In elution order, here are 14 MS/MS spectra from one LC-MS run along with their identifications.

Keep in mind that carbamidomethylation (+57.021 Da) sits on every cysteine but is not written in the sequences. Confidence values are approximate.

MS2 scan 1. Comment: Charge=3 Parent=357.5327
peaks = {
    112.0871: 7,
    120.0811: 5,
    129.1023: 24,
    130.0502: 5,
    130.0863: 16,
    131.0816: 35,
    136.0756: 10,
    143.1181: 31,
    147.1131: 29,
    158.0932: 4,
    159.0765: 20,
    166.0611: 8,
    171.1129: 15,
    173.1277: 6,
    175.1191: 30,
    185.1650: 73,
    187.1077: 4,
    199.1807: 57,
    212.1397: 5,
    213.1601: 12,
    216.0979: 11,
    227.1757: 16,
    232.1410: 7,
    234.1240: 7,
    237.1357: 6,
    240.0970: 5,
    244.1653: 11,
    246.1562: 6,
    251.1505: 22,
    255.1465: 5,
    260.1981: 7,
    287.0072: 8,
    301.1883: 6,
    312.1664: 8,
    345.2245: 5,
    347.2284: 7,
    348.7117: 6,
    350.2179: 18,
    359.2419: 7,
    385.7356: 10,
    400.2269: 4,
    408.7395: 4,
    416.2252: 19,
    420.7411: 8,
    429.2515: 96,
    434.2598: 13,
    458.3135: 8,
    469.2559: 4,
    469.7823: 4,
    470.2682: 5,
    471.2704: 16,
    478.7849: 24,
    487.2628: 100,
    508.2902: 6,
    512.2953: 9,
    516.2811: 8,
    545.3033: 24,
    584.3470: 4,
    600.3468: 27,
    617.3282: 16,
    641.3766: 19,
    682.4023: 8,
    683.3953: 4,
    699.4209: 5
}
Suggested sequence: IHVTGESSIK, 0.90
Peaks accounted for:
y(1)-H2O 129.1023
y(1)-NH3 130.0863
y(1) 147.1131
b(2) 251.1505
y(2) 260.1981
y(3) 347.2284
b(3) 350.2179
y(4) 434.2598
b(5) 508.2902
y(5)-H2O 545.3033

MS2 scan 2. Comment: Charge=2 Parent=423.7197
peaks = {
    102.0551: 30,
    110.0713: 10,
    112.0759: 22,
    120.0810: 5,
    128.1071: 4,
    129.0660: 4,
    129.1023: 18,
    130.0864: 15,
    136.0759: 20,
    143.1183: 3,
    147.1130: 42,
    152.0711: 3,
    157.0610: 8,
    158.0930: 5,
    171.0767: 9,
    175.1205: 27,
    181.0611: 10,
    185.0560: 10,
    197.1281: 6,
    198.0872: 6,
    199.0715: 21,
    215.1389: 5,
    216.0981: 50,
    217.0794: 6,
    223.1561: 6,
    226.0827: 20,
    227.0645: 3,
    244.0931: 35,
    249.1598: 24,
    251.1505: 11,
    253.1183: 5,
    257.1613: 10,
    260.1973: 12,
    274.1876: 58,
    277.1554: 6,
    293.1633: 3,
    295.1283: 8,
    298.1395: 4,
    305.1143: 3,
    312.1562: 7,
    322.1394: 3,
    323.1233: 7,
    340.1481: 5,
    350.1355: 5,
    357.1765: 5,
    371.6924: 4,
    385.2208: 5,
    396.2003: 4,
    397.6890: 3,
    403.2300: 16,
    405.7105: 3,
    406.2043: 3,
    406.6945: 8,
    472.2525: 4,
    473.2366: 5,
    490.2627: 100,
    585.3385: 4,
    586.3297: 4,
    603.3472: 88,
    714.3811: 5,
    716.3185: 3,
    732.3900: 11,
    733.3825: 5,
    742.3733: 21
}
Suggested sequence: NELSEVR, 0.99
Peaks accounted for:
Imm-E 102.0551
y(1)-NH3 158.0930
y(1) 175.1205
a(2) 216.0981
b(2)-H2O 226.0827
b(2)-NH3 227.0645
b(2) 244.0931
y(2)-NH3 257.1613
y(2) 274.1876
b(3)-NH3 340.1481
b(3) 357.1765
y(3)-H2O 385.2208
y(3) 403.2300
y(4)-H2O 472.2525
y(4)-NH3 473.2366
y(4) 490.2627
y(5)-H2O 585.3385
y(5) 603.3472
y(6)-H2O 714.3811
y(6) 732.3900

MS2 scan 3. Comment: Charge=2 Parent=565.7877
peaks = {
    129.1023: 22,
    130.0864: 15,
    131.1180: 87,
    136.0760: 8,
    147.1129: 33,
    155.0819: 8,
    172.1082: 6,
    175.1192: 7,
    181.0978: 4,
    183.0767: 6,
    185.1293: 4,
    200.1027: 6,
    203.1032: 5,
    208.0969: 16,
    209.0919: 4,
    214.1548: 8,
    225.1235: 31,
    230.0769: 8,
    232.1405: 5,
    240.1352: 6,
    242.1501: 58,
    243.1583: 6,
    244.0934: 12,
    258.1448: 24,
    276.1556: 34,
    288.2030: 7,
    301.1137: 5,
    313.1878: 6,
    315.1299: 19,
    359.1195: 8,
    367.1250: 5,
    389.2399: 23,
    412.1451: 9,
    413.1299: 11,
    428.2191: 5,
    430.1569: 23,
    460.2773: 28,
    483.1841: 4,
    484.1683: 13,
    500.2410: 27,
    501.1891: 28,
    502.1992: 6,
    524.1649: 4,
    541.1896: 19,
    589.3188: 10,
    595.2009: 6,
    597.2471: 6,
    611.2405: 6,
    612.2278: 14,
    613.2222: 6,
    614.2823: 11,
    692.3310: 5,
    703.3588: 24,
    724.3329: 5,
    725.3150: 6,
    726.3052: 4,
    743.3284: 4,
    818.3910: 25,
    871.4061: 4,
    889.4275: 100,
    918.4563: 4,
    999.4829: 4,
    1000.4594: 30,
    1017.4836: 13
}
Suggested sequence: IQADNEAIEK, 0.99
Peaks accounted for:
y(1)-H2O 129.1023
y(1)-NH3 130.0864
y(1) 147.1129
internal QA-CO 172.1082
internal AI 185.1293
internal QA 200.1027
a(2) 214.1548
b(2)-NH3 225.1235
internal DN 230.0769
b(2) 242.1501
internal NE 244.0934
y(2)-H2O 258.1448
y(2) 276.1556
internal ADN 301.1137
b(3) 313.1878
internal QAD 315.1299
internal DNE 359.1195
y(3) 389.2399
b(4) 428.2191
internal ADNE 430.1569
y(4) 460.2773
y(9)-H2O++ 500.2410
y(5) 589.3188
y(6) 703.3588
b(7)-H2O 724.3329
b(7)-NH3 725.3150
y(7) 818.3910
y(8) 889.4275
y(9)-H2O 999.4829
y(9)-NH3 1000.4594
y(9) 1017.4836

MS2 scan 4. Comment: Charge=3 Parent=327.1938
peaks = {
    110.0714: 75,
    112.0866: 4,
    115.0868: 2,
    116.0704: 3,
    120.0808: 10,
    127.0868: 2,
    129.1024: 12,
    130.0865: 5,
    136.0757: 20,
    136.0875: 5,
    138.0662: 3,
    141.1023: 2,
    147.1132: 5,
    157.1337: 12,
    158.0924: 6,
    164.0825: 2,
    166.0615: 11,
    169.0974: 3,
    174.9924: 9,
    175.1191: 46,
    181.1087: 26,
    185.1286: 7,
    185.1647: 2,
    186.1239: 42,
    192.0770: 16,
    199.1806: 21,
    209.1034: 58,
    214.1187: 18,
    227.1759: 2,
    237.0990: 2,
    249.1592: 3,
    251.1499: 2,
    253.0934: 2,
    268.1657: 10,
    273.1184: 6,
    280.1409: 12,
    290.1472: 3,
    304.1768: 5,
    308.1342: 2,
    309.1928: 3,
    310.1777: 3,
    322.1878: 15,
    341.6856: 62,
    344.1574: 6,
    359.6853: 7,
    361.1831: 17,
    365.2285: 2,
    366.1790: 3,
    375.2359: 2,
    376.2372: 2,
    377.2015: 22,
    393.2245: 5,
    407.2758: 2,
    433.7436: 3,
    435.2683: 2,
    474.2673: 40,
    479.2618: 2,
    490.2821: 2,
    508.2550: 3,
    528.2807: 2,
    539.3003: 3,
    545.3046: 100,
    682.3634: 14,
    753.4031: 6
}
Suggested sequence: LIAHALADR, 0.99
Peaks accounted for:
Imm-H 110.0714
Imm-R-NH3 112.0866
internal IA-CO 157.1337
y(1)-NH3 158.0924
y(1) 175.1191
internal AH-CO 181.1087
internal IA 185.1286
a(2) 199.1806
internal AH 209.1034
b(2) 227.1759
y(2)-NH3 273.1184
internal AHA 280.1409
y(2) 290.1472
internal IAH 322.1878
y(6)++ 341.6856
y(3)-NH3 344.1574
y(3) 361.1831
y(7)++ 377.2015
internal IAHA 393.2245
a(4) 407.2758
y(8)++ 433.7436
b(4) 435.2683
y(4) 474.2673
y(5)-NH3 528.2807
y(5) 545.3046
y(6) 682.3634
y(7) 753.4031

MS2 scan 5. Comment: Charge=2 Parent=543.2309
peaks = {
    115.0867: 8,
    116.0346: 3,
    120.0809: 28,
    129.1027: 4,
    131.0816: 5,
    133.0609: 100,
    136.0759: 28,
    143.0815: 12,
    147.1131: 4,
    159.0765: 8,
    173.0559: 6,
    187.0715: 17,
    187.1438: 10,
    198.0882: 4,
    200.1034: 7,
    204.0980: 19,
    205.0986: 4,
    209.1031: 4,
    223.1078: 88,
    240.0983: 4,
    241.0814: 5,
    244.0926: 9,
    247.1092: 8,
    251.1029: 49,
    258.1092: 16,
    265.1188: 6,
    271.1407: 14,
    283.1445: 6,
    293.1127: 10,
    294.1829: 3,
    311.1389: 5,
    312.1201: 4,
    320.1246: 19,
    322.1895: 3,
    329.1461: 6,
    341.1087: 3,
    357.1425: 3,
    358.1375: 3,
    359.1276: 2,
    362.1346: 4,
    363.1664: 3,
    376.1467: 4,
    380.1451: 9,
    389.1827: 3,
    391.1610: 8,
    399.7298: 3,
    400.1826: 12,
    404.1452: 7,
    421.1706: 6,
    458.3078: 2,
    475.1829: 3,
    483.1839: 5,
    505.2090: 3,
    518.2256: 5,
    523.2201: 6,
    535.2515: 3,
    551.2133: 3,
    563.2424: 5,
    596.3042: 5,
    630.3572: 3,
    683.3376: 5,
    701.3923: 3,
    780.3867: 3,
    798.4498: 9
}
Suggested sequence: AAQEYFGDAN, 0.99
Peaks accounted for:
a(2) 115.0867
y(1)-NH3 116.0346
Imm-F 120.0809
y(1) 133.0609
Imm-Y 136.0759
b(2) 143.0815
y(2)-NH3 187.0715
y(2) 204.0980
internal GDA 244.0926
b(3) 271.1407
internal FGD 320.1246
internal AQE 329.1461
y(4)-H2O 358.1375
y(4) 376.1467
internal FGDA 391.1610
b(4) 400.1826
internal QEY 421.1706
internal YFGD 483.1839
y(5)-H2O 505.2090
y(5) 523.2201
a(5) 535.2515
b(5) 563.2424
Likely interfering peptide: SAEPAGDGLLR/2 at m/z 543.28, with b(2) 159.0765, y(4) 458.3078, y(6) 630.3572, y(7) 701.3923, y(8) 798.4498

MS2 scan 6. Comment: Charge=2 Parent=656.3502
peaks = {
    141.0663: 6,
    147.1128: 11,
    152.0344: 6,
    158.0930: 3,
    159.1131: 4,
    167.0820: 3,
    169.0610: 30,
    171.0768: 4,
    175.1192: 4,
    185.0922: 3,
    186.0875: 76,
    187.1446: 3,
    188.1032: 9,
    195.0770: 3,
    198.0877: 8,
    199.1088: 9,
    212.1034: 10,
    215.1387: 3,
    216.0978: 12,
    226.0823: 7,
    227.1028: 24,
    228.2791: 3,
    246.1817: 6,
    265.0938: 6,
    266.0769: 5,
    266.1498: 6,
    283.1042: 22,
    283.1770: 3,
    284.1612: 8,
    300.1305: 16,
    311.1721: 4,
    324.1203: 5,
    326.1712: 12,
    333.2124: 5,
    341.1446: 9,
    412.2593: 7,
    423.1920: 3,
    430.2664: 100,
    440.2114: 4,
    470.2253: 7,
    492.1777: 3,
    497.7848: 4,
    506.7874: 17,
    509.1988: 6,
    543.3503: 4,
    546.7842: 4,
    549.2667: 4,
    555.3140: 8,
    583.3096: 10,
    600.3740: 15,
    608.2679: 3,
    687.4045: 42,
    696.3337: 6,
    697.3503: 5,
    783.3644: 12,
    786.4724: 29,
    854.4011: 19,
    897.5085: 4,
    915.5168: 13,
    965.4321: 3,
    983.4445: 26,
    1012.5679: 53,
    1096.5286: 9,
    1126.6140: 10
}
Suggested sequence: GQNPEVSGIPSVK, 0.99
Peaks accounted for:
y(1) 147.1128
a(2) 158.0930
internal PS-H2O 167.0820
b(2)-NH3 169.0610
internal PS 185.0922
b(2) 186.0875
internal PE-CO 199.1088
internal NP 212.1034
internal PE 227.1028
y(2) 246.1817
internal PSV-H2O 266.1498
b(3)-NH3 283.1042
internal PSV 284.1612
b(3) 300.1305
internal PEV 326.1712
y(3) 333.2124
internal NPE 341.1446
y(4)-H2O 412.2593
y(4) 430.2664
internal NPEV 440.2114
internal PEVSG 470.2253
y(10)-H2O++ 497.7848
y(10)++ 506.7874
b(5)-NH3 509.1988
y(5) 543.3503
internal PEVSGI 583.3096
y(6) 600.3740
b(6)-NH3 608.2679
y(7) 687.4045
y(8) 786.4724
y(9)-H2O 897.5085
y(9) 915.5168
y(10) 1012.5679
y(11) 1126.6140
Likely interfering peptide: NTIEASFSSAER/2 at m/z 656.32, with y(1) 175.1192, b(2) 216.0978, y(5) 549.2667, y(6) 696.3337, y(7) 783.3644, y(8) 854.4011, y(9) 983.4445, y(10) 1096.5286

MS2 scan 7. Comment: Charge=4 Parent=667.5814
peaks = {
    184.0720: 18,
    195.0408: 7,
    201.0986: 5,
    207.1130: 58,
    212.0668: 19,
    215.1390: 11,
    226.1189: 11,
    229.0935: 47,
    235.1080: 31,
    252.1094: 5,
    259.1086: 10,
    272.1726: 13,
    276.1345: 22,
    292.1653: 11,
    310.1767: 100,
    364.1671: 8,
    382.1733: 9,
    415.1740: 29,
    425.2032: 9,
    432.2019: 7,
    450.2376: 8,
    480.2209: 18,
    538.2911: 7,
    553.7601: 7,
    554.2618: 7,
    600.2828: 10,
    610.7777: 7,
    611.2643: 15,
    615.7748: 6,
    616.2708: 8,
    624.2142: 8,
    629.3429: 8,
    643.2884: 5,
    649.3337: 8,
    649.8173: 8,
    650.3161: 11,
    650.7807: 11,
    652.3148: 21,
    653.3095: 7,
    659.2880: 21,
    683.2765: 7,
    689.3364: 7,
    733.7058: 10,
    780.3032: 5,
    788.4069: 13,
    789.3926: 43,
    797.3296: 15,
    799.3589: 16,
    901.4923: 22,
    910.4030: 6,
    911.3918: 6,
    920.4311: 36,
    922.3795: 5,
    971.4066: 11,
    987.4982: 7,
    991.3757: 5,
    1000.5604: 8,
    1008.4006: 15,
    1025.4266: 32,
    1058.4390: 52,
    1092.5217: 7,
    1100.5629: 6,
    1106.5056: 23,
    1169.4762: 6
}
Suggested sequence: FSFSPQEQNHQVTHVIVNQHYK, 0.90
Peaks accounted for:
a(2) 207.1130
b(2) 235.1080
y(2)-H2O 292.1653
y(2) 310.1767
b(3)-H2O 364.1671
b(3) 382.1733
y(5) 689.3364
y(18)+++ 733.7058
y(6) 788.4069
y(7) 901.4923
y(16)++ 987.4982
y(8) 1000.5604
Likely interfering peptide: NNWMHNLDYK/2 at m/z 667.80, with b(2) 229.0935, b(3) 415.1740, y(3) 425.2032, y(4) 538.2911, b(5) 683.2765, y(6) 789.3926, b(7) 910.4030, y(7) 920.4311, b(8) 1025.4266, y(8) 1106.5056

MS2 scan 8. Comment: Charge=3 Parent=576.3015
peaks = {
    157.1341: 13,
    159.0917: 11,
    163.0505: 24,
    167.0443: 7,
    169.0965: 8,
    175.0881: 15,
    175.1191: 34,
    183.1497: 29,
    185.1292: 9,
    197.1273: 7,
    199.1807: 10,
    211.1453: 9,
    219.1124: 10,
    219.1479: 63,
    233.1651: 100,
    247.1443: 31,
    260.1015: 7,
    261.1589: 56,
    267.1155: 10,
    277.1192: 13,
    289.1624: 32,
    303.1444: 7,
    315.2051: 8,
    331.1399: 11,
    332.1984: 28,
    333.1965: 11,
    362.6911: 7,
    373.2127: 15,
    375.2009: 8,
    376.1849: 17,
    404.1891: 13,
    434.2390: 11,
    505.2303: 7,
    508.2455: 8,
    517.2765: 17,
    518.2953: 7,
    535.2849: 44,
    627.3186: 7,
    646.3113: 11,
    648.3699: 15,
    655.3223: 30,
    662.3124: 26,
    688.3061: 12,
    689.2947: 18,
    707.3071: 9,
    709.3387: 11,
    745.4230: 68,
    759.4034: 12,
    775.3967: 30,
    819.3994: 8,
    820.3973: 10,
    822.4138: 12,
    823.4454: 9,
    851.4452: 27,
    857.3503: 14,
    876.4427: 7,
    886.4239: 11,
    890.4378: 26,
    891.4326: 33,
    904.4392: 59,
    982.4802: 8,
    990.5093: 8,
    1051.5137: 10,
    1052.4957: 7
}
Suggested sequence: LAEHGFPVMPITASTR, 0.99
Peaks accounted for:
a(2) 157.1341
y(1) 175.1191
b(2) 185.1292
y(7)++ 373.2127
y(4) 434.2390
y(5)-H2O 517.2765
y(5) 535.2849
y(6) 648.3699
b(6) 655.3223
y(7) 745.4230
a(8) 823.4454
b(8) 851.4452
b(9) 982.4802

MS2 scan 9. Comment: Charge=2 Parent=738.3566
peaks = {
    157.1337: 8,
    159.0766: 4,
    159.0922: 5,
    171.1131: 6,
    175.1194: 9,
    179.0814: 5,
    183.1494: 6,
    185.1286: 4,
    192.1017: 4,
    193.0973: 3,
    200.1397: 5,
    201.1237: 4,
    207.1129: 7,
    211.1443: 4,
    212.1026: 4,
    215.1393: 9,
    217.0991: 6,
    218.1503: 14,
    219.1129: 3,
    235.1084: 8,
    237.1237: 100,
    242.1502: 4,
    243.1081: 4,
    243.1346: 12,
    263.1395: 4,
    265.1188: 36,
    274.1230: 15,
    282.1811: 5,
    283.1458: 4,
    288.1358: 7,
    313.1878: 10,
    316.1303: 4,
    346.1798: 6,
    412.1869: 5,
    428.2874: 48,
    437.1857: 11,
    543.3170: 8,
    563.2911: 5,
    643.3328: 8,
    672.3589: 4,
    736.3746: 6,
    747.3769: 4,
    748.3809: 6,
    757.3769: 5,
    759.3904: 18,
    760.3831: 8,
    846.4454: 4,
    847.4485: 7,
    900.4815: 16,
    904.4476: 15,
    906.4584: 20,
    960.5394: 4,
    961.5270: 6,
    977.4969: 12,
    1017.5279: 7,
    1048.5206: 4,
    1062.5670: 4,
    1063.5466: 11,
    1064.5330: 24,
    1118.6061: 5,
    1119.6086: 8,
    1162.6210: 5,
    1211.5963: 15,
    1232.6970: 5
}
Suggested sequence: TYFSAFSEDPIAK, 0.99
Peaks accounted for:
internal IA-CO 157.1337
internal SA 159.0766
internal PI-CO 183.1494
internal IA 185.1286
y(2)-H2O 200.1397
y(2)-NH3 201.1237
internal FS-CO 207.1129
internal PI 211.1443
internal FS-H2O 217.0991
y(2) 218.1503
internal AF 219.1129
internal FS 235.1084
a(2) 237.1237
b(2) 265.1188
internal PIA 282.1811
b(3) 412.1869
y(4) 428.2874
y(5) 543.3170
y(6) 672.3589
y(7) 759.3904
y(8) 906.4584
y(9) 977.4969
y(10) 1064.5330
y(11) 1211.5963

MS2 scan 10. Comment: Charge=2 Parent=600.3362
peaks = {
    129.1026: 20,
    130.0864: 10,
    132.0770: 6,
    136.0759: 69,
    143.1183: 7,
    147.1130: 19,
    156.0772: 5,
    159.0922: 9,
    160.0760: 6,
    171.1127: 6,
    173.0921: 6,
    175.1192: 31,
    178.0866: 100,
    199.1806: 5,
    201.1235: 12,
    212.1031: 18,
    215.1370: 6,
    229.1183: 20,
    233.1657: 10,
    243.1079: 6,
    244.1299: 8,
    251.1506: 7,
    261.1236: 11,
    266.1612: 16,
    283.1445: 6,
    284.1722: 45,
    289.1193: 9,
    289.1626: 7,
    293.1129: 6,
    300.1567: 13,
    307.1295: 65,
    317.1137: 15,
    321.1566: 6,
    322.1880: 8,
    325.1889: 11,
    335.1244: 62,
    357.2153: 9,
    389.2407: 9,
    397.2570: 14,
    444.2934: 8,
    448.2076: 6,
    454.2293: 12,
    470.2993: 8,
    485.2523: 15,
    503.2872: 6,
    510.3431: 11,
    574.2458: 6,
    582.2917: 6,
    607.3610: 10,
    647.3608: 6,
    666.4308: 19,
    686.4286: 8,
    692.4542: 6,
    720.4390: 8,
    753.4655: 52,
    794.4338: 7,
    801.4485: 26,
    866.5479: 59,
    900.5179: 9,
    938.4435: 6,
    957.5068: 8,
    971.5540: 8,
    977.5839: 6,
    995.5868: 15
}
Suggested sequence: LDAVDIEGIVR, 0.90
Peaks accounted for:
y(1) 175.1192
a(2) 201.1235
b(2) 229.1183
b(3) 300.1567
y(4) 444.2934
y(7) 801.4485
y(8) 900.5179
y(9) 971.5540

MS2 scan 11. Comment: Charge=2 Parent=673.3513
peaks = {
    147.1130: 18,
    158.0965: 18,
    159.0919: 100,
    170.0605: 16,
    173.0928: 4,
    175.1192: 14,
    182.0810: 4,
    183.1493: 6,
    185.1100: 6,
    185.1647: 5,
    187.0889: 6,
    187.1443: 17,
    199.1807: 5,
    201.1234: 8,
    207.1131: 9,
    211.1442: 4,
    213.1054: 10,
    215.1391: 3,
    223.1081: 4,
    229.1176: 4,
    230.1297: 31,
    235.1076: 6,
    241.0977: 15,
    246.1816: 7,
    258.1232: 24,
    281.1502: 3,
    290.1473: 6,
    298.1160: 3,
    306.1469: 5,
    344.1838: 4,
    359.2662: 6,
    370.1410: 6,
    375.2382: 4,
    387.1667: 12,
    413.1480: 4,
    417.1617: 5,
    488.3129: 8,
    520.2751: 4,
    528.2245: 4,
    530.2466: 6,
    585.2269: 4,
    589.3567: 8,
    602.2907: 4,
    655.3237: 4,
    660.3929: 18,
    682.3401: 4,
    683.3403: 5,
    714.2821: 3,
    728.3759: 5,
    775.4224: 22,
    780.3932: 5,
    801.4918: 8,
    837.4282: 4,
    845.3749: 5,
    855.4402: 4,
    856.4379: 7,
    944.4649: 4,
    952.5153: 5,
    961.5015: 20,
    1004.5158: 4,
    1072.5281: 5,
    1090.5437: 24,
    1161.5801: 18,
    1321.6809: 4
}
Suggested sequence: SFAAIQYLYNR, 0.90
Peaks accounted for:
y(1) 175.1192
a(2) 207.1131
b(2) 235.1076
b(3) 306.1469
y(5) 728.3759
y(6) 856.4379
Likely interfering peptide: WAEWDATELVK/2 at m/z 674.34, with y(1) 147.1130, y(2) 246.1816, b(2) 258.1232, y(3) 359.2662, b(3) 387.1667, y(4) 488.3129, y(5) 589.3567, y(6) 660.3929, y(7) 775.4224, y(8) 961.5015, y(9) 1090.5437, y(10) 1161.5801

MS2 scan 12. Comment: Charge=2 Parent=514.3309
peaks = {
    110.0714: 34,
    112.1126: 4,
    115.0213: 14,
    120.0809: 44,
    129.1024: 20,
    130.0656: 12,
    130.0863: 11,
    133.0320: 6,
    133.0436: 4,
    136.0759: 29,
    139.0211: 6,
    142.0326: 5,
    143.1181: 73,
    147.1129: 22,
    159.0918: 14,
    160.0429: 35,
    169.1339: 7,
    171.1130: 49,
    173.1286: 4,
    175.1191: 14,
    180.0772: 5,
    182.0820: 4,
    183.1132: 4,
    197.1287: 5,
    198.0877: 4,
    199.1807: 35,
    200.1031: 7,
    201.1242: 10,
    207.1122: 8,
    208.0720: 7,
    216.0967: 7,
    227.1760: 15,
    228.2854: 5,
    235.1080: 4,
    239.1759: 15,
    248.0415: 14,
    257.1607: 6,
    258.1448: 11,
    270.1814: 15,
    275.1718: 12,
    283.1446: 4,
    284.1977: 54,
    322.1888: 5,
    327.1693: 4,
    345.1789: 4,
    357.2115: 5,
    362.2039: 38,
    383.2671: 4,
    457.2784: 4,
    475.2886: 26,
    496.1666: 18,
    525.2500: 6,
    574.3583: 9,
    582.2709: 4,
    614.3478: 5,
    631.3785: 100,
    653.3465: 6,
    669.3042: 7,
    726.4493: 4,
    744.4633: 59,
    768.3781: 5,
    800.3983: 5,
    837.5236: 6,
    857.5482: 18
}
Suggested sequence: GLLLGVLSQK, 0.99
Peaks accounted for:
y(1)-H2O 129.1024
y(1)-NH3 130.0863
a(2) 143.1181
y(1) 147.1129
b(2) 171.1130
internal LS-CO 173.1286
internal LS-H2O 183.1132
internal SQ-H2O 198.0877
internal LL-CO 199.1807
internal LS 201.1242
internal SQ 216.0967
internal LL 227.1760
y(2)-H2O 257.1607
y(2)-NH3 258.1448
internal LGV 270.1814
y(2) 275.1718
b(3) 284.1977
y(3)-NH3 345.1789
internal GVLS 357.2115
y(3) 362.2039
internal LLGV 383.2671
y(4)-H2O 457.2784
y(4) 475.2886
y(5) 574.3583
y(6)-NH3 614.3478
y(6) 631.3785
y(7)-H2O 726.4493
y(7) 744.4633
y(8) 857.5482

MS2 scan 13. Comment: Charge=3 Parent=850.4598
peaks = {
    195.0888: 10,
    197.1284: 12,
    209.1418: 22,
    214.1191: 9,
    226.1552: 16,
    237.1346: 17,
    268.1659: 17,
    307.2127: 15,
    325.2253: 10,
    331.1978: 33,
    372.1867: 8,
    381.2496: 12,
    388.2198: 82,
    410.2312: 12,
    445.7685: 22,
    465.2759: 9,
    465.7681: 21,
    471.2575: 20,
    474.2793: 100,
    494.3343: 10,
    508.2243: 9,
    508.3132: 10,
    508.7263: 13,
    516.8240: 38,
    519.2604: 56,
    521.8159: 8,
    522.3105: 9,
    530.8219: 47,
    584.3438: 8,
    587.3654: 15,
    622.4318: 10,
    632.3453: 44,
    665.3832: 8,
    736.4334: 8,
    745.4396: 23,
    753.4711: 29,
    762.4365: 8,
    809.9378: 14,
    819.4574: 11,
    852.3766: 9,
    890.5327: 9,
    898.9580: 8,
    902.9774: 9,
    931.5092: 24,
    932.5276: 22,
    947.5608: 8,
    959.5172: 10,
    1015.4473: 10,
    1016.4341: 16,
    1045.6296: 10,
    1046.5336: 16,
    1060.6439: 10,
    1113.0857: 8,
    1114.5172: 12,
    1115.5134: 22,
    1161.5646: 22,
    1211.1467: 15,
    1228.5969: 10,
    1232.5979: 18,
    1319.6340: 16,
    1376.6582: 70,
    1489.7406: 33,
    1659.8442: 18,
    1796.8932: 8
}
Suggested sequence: KPVALLMHGLLGSADDWLLMGPSK, 0.99
Peaks accounted for:
internal HG 195.0888
internal PV 197.1284
b(2) 226.1552
internal PVA 268.1659
b(3)-H2O 307.2127
b(3) 325.2253
y(3) 331.1978
internal PVAL 381.2496
y(4) 388.2198
b(8)++ 445.7685
b(9)-H2O++ 465.2759
b(9)-NH3++ 465.7681
b(9)++ 474.2793
internal PVALL 494.3343
y(5) 519.2604
b(10)-H2O++ 521.8159
b(10)-NH3++ 522.3105
b(10)++ 530.8219
b(11)++ 587.3654
b(6) 622.4318
y(6) 632.3453
y(7) 745.4396
b(7) 753.4711
b(16)++ 809.9378
b(8) 890.5327
y(17)++ 898.9580
b(17)++ 902.9774
y(8) 931.5092
b(9) 947.5608
b(18)++ 959.5172
y(9) 1046.5336
b(10) 1060.6439
y(21)++ 1113.0857
y(10) 1161.5646
y(23)++ 1211.1467
y(11) 1232.5979
y(12) 1319.6340
y(13) 1376.6582
y(14) 1489.7406
y(16) 1659.8442
y(17) 1796.8932

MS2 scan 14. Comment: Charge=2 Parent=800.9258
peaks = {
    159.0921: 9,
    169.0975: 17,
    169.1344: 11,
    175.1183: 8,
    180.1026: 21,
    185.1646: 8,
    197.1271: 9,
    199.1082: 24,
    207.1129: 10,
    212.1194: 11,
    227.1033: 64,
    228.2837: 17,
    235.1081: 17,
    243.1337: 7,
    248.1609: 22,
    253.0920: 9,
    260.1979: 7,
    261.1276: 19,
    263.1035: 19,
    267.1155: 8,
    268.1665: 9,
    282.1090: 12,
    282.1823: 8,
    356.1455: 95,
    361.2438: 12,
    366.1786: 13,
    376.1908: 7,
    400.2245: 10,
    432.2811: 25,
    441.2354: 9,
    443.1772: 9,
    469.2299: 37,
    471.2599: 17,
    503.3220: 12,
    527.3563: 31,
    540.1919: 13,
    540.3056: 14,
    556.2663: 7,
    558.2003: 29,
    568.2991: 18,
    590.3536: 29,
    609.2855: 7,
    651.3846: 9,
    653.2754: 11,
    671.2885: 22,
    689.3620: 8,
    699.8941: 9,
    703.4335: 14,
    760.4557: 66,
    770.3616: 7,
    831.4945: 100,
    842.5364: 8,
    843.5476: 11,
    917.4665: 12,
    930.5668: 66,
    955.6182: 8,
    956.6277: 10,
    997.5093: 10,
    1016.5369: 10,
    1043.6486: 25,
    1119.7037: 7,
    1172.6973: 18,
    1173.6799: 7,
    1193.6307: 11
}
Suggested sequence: DSPEELVAGISAALTK, 0.99
Peaks accounted for:
internal PE-CO 199.1082
internal PE 227.1033
internal EL 243.1337
y(2) 248.1609
b(3)-H2O 282.1090
internal PEE 356.1455
y(3) 361.2438
y(4) 432.2811
internal SPEE 443.1772
internal PEEL 469.2299
y(5) 503.3220
b(5)-H2O 540.1919
b(5) 558.2003
internal PEELV 568.2991
y(6) 590.3536
b(6)-H2O 653.2754
b(6) 671.2885
y(14)++ 699.8941
y(7) 703.4335
y(8) 760.4557
b(7) 770.3616
y(9) 831.4945
y(10) 930.5668
y(11) 1043.6486
y(12) 1172.6973

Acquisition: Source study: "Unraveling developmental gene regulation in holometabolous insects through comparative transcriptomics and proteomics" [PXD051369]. The sample is from Bombyx mori. Conditions of this sample: material: whole animal; time: egg, freshly laid (white); stage: egg. Enzymatic digestion was performed using trypsin. The fragmentation method was HCD, and the measurements were made on Orbitrap Exploris 480.